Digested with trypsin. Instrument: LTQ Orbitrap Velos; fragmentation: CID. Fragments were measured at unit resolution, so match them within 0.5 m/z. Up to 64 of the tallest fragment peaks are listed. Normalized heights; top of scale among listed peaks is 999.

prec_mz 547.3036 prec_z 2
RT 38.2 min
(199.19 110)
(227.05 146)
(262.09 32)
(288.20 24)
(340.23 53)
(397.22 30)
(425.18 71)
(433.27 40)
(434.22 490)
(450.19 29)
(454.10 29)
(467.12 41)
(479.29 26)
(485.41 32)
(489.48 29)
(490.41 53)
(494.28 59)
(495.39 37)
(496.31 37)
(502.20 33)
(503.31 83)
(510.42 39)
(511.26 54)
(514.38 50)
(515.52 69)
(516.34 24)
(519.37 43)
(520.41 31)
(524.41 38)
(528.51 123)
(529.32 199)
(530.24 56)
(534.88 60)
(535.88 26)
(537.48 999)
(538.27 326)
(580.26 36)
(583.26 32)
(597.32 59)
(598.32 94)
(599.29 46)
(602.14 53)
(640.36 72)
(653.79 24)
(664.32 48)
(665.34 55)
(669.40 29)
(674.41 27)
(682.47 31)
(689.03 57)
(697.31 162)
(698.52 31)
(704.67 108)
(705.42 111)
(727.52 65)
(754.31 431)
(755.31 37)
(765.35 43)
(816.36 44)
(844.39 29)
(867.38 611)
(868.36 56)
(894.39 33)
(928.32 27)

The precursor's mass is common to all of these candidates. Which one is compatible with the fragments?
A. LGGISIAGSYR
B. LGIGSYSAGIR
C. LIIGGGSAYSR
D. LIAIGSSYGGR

C fits best. Looking at matched b and y ions, we get 4 for A, 3 for B, 17 for C and 4 for D.

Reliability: very strong
Marked peaks: 262.09 -> y2, 425.18 -> y3, 583.26 -> y5, 640.36 -> y6, 697.31 -> y7, 754.31 -> y8, 867.38 -> y9, 434.22 -> y9++, 227.05 -> b2, 340.23 -> b3, 397.22 -> b4, 511.26 -> b6, 598.32 -> b7, 669.40 -> b8, 479.29 -> y4-NH3, 580.26 -> b7-H2O, 199.19 -> a2, 599.29 -> b7 isotope, 755.31 -> y8 isotope, 868.36 -> y9 isotope